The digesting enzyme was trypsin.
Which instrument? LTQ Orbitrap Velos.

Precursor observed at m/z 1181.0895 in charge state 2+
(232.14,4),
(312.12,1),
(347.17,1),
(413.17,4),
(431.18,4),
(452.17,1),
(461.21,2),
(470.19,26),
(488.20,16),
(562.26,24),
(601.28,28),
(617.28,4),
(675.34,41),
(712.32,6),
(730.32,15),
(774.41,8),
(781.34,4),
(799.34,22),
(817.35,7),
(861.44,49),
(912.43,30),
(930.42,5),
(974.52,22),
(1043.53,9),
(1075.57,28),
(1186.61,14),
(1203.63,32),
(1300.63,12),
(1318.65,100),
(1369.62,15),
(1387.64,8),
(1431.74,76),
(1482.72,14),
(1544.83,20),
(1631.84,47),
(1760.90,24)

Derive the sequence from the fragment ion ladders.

The precursor ion at m/z 1181.0895 carries charge 2+, so its neutral mass is 2360.164 Da.

y series | from C-terminus | start H2O + H+ (19.018):
y2 232.14: +213.12 = possibly G + R, or N + V (order not shown)
y3 347.17: +115.03 = D
y4 461.21: +114.04 = N
y5 562.26: +101.05 = T
y6 675.34: +113.08 = L/I
y7 774.41: +99.07 = V
y8 861.44: +87.03 = S
y9 974.52: +113.08 = L/I
y10 1075.57: +101.05 = T
y11 1203.63: +128.06 = Q
y12 1318.65: +115.02 = D
y13 1431.74: +113.09 = L/I
y14 1544.83: +113.09 = L/I
y15 1631.84: +87.01 = S
y16 1760.90: +129.06 = E
From the last y ion to the whole peptide (MH+): 600.27 = a gap that this step does not resolve

From the N-terminus, the b series, with one proton (1.007) as its origin:
b? 431.18: +430.17 = a gap that this step does not resolve
b? 488.20: +57.02 = G
b? 601.28: +113.08 = L/I
b? 730.32: +129.04 = E
b? 817.35: +87.03 = S
b? 1043.53: +226.18 = a mass that would fit L/I + L/I

Combined: [430.17 Da]GLESLLDQTLSVLTND[213.12 Da]. These steps give only the mass of each gap. Mass does not tell L from I, so L stands for either.

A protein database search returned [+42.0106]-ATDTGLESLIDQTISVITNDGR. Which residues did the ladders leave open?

430.17 = [+42.0106]-ATDT (calculated 430.170)
213.12 = GR (calculated 213.123)
Total: 2360.171 Da calculated, 2360.164 Da from the precursor.

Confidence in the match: 0.99
Explained peaks: 232.14 = y2 | 347.17 = y3 | 461.21 = y4 | 562.26 = y5 | 675.34 = y6 | 774.41 = y7 | 861.44 = y8 | 974.52 = y9 | 1075.57 = y10 | 1203.63 = y11 | 1318.65 = y12 | 1431.74 = y13 | 1544.83 = y14 | 1631.84 = y15 | 1760.90 = y16 | 431.18 = b4 | 488.20 = b5 | 601.28 = b6 | 730.32 = b7 | 817.35 = b8 | 1043.53 = b10 | 1387.64 = b13 | 1186.61 = y11-NH3 | 312.12 = b3-H2O | 413.17 = b4-H2O | 470.19 = b5-H2O | 712.32 = b7-H2O | 799.34 = b8-H2O | 912.43 = b9-H2O | 1482.72 = b14-H2O